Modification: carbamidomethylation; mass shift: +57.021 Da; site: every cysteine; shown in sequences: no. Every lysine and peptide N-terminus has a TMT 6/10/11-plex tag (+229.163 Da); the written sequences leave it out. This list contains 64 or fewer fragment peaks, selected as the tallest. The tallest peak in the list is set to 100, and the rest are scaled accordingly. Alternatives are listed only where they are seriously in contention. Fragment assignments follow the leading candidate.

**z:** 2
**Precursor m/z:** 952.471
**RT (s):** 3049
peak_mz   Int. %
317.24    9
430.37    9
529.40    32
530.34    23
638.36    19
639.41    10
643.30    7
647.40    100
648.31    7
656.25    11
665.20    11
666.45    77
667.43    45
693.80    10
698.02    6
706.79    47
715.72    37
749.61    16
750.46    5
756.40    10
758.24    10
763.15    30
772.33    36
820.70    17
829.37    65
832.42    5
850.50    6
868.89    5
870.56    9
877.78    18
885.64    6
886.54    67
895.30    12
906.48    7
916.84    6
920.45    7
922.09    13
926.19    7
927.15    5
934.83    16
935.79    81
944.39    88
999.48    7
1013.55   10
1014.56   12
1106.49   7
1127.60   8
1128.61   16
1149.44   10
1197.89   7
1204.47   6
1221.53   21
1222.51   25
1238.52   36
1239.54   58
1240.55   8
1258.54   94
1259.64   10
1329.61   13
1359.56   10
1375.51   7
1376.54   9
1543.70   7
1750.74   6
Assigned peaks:
- 317.24: b1+
- 430.37: b2+
- 529.40: b3+
- 638.36: a4+
- 665.20: b10++
- 666.45: b4+
- 715.72: b11++
- 772.33: b12++
- 829.37: b13++
- 832.42: b6-H2O+
- 850.50: b6+
- 944.39: p-NH3++
- 1013.55: b7+
- 1127.60: b8+
- 1221.53: y11-NH3+
- 1238.52: y11+
- 1375.51: y12+
What it could be:
1. SIVHPSYNSNTLNND, 0.99
Formula: C78[13C]4H127N22[15N]O29; Theoretical neutral mass: 1902.9275 Da; Share of listed intensity explained: 34%; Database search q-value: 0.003; Neutral mass: 1902.927 Da; Stretches of unproven order: P5-S6, S9-N10, N14-D15

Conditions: The sample was obtained from Homo sapiens. Sample conditions: fraction: 17. Digestion enzyme: trypsin. MS/MS on Orbitrap Fusion Lumos, fragmentation by CID. Fragment tolerance: 0.5 m/z.